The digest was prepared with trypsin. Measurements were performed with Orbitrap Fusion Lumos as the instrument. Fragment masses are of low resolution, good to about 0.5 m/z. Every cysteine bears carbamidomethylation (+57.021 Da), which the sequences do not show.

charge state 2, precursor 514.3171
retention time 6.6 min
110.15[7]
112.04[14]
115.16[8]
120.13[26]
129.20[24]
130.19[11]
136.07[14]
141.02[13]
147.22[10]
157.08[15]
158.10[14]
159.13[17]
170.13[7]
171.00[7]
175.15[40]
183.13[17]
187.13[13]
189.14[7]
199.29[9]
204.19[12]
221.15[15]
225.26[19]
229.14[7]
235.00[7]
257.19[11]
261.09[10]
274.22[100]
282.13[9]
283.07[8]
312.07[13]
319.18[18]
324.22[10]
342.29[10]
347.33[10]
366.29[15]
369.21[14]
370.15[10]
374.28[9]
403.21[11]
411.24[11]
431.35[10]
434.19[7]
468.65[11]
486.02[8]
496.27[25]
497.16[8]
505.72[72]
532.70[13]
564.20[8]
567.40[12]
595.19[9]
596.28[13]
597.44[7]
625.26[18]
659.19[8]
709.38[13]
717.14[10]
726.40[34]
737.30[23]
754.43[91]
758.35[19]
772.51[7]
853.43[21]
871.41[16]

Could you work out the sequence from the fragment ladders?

The neutral mass of the precursor (m/z 514.3171, 2+) is 1026.620 Da.

y series | from C-terminus | start H2O + H+ (19.018):
y1 175.15: +156.13 = R
y2 274.22: +99.07 = V
y3 403.21: +128.99 = E
y(n) 758.35: +355.14 = a gap, left open
y(n) 871.41: +113.06 = L/I
From the end of the y ladder to the whole peptide (MH+): 156.22 = R

The b ions, taken from the N-terminus, build up from a proton (1.007):
b(n) 496.27: +495.26 = a gap, left open
b(n) 625.26: +128.99 = E
b(n) 754.43: +129.17 = E
b(n) 853.43: +99.00 = V
From the last b ion up to MH+ less water: 156.19 = R

Across the two ladders, b 496.27 to the complement of y 758.35: 225.99 = possibly E + P, or L/I + L/I

These singly charged ions give only part of the sequence: RL<225.99>EEVR. Any L could be I.

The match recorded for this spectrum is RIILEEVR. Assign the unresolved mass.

- IL: calculated 226.168, observed 225.99
Calculated mass 1026.619 Da; observed 1026.620 Da.

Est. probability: 99%
Assigned peaks: 157.08 [y1-H2O]; 175.15 [y1]; 274.22 [y2]; 403.21 [y3]; 496.27 [b4]; 497.16 [b4+i]; 505.72 [prec-H2O^2]; 625.26 [b5]; 726.40 [a6]; 737.30 [b6-NH3]; 754.43 [b6]; 758.35 [y6]; 853.43 [b7]; 871.41 [y7]